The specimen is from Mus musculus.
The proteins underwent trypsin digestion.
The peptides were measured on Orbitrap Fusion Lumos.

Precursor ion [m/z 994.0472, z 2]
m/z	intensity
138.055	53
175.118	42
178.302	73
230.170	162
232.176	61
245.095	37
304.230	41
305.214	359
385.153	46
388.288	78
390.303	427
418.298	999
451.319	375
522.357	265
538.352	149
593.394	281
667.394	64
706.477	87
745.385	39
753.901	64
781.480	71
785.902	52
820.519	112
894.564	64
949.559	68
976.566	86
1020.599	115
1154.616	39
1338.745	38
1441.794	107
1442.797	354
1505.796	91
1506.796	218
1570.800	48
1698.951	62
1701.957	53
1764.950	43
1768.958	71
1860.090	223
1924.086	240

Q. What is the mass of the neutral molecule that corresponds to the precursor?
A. The m/z less the proton mass (1.00728), all multiplied by 2, is 1986.080 Da.

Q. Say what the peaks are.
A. 451.319 y1, 522.357 y2, 593.394 y3, 706.477 y4, 820.519 y5, 949.559 y6, 1020.599 y7, 418.298 b1, 1505.796 y12-CH4SO, 390.303 a1, 245.095 int(PM(+15.99)), 305.214 tag ion

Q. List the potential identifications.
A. (+304.21)-LPM(+15.99)GM(+15.99)TAENLAAK(+304.21) (confident)

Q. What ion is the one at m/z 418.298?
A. At m/z 418.298 the ion is b1, which denotes the first residue (L), charge 1+.

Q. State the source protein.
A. 3-ketoacyl-CoA thiolase, mitochondrial (Acaa2, Q8BWT1), residues 159 to 171.